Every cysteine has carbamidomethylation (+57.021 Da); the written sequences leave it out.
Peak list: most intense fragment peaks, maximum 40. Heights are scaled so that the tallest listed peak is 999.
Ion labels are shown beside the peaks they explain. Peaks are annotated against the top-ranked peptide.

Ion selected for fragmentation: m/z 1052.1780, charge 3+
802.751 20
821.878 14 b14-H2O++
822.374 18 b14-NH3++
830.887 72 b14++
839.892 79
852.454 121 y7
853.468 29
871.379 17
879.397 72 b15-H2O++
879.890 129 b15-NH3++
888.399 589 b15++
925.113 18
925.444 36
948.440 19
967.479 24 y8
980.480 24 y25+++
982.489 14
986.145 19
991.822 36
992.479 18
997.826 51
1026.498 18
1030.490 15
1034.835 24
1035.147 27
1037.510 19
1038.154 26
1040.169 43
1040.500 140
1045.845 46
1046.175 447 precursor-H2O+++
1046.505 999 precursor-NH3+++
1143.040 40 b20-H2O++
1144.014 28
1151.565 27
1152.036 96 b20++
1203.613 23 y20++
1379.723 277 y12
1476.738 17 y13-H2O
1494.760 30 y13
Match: QSSSTEERRLHYGEN(deam)GVQKDVSQRSIY
Confidence: 60%
Observed mass: 3153.512 Da

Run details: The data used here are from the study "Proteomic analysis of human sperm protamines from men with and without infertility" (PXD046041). The sample derives from Homo sapiens. The sample: material: sperm; extract: acid-extracted protamines, gel bands of protamine 1 and 2. The digest was prepared with chymotrypsin. The experiment used Orbitrap Fusion Lumos as its mass spectrometer.